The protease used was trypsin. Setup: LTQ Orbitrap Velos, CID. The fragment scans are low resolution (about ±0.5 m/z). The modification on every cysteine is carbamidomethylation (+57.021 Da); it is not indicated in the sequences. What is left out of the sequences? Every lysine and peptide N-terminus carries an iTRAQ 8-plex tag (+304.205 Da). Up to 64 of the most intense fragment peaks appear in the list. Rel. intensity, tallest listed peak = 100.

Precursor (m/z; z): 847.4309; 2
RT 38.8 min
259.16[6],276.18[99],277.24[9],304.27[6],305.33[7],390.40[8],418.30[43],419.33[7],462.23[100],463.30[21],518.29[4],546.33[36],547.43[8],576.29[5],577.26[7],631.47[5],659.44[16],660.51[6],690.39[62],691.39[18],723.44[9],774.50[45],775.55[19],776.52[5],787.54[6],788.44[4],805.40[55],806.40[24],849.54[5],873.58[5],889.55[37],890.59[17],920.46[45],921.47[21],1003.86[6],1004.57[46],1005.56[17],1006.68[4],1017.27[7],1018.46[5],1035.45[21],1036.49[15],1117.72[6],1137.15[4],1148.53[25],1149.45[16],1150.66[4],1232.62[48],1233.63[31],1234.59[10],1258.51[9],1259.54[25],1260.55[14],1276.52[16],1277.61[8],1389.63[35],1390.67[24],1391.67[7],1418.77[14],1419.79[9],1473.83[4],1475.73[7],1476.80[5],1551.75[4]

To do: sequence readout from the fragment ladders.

Since the precursor at m/z 847.4309 has charge 2+, its neutral mass is 1692.847 Da.

y-ion series, C-terminus onward, starting at 19.018 (water plus a proton):
y2 276.18: +257.16 = a gap consistent with A + W, or C(+57.02) + P, or E + Q, or R + T
y ion 462.23: +186.05 = a gap consistent with W, or A + D, or E + G, or S + V
y ion 577.26: +115.03 = D
y ion 690.39: +113.13 = L/I
y ion 805.40: +115.01 = D
y ion 920.46: +115.06 = D
y ion 1035.45: +114.99 = D
y ion 1148.53: +113.08 = L/I
y ion 1276.52: +127.99 = Q
Gap between the last y ion and the whole peptide (MH+): 417.33 = L/I with the terminal +304.21

The b series goes from the N-terminus, and its starting value is a proton (1.007):
b1 418.30: +417.29 = L/I with the terminal +304.21
b2 546.33: +128.03 = Q
b3 659.44: +113.11 = L/I
b4 774.50: +115.06 = D
b5 889.55: +115.05 = D
b6 1004.57: +115.02 = D
b7 1117.72: +113.15 = L/I
b8 1232.62: +114.90 = D
b ion 1418.77: +186.15 = a gap consistent with W, or A + D, or E + G, or S + V
Delta (MH+ - H2O - last b): 257.07 = a gap consistent with A + W, or C(+57.02) + P, or E + Q, or R + T

So far the sequence reads LQLDDDLD(186.15 Da)(257.16 Da), with masses in place of the unread parts. Any L could be I.

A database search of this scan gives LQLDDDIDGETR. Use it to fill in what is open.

186.15 = GE (calculated 186.064)
257.16 = TR (calculated 257.149)
Peptide mass: 1692.847 Da (calculated).

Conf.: firm, 99%
Marked peaks: y2-NH3 = 259.16, y2 = 276.18, a1 = 390.40, b1 = 418.30, b1 13C = 419.33, y4 = 462.23, y4 13C = 463.30, b2 = 546.33, b2 13C = 547.43, y5 = 577.26, a3 = 631.47, b3 = 659.44, b3 13C = 660.51, y6 = 690.39, y6 13C = 691.39, b4 = 774.50, b4 13C = 775.55, y7 = 805.40, y7 13C = 806.40, b5 = 889.55, b5 13C = 890.59, y8 = 920.46, y8 13C = 921.47, b6 = 1004.57, b6 13C = 1005.56, y9 = 1035.45, y9 13C = 1036.49, b7 = 1117.72, y10 = 1148.53, y10 13C = 1149.45, b8 = 1232.62, b8 13C = 1233.63, y11-H2O = 1258.51, y11-NH3 = 1259.54, y11-NH3 13C = 1260.55, y11 = 1276.52, y11 13C = 1277.61, b10 = 1418.77, b10 13C = 1419.79